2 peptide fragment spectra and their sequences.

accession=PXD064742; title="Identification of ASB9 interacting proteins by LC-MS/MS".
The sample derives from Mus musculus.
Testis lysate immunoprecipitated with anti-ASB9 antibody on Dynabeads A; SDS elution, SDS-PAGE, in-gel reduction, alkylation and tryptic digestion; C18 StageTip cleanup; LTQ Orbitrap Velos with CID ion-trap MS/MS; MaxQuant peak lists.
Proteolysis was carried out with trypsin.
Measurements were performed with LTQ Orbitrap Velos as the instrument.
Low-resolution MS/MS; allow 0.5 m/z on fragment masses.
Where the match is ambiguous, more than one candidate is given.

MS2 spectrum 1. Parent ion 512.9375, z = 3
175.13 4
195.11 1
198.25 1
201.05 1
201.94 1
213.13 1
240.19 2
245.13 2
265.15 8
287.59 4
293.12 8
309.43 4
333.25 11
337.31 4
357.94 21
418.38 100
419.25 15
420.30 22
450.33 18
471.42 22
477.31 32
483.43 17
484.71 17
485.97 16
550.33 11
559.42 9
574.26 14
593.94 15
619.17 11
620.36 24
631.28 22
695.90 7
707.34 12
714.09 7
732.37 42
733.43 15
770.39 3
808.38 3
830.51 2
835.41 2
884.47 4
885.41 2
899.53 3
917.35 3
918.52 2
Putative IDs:
* KATTAQQTSLSSGTR, probability 99%
Peak labels: y1 = 175.13; y3 = 333.25; y4 = 420.30; b9-H2O++ = 450.33; b11-H2O++ = 550.33; b11++ or y11-H2O++ = 559.42; b12-H2O++ = 593.94; y12++ = 619.17; y6 = 620.36; b13++ = 631.28; y14-H2O++ = 695.90; y7 = 707.34; y8 = 808.38; b8 = 830.51; b9-H2O = 899.53; b9 = 917.35; b9 M+1 = 918.52

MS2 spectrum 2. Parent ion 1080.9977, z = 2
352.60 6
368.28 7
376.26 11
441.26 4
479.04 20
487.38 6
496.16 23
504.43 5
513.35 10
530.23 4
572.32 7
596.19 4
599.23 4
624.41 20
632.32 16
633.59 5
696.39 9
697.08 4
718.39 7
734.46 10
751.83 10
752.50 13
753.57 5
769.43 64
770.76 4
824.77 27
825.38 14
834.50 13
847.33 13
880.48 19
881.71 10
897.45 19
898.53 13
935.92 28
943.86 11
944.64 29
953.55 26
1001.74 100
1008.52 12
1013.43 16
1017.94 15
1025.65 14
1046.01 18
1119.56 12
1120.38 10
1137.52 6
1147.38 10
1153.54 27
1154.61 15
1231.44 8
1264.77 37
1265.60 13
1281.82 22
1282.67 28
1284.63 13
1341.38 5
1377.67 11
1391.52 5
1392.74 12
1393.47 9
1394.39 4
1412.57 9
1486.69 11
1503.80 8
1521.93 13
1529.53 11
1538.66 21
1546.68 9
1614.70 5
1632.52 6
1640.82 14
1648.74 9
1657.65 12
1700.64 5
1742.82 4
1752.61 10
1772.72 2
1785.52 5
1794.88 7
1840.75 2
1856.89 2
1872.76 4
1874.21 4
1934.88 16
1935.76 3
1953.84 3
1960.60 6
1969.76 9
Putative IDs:
* [Gln->pyro-Glu]-QQQQQQQQQQQHQQSNR, probability 99%
Peak labels: b3 = 368.28; y3 = 376.26; y4-NH3 = 487.38; b4 = 496.16; y4 = 504.43; y8++ = 513.35; a5 = 596.19; b5 = 624.41; y5 = 632.32; b6-H2O = 734.46; b6 = 752.50; b6 M+1 = 753.57; y6 = 769.43; b7 = 880.48; y7 = 897.45; y7 M+1 = 898.53; b8 = 1008.52; y8 = 1025.65; b9-NH3 = 1119.56; b9-NH3 M+1 = 1120.38; y9 = 1153.54; y9 M+1 = 1154.61; b10 = 1264.77; b10 M+1 = 1265.60; y10 = 1281.82; b11 = 1392.74; b12 = 1529.53; b13-NH3 = 1640.82; y13-NH3 = 1648.74; b13 = 1657.65; b15 = 1872.76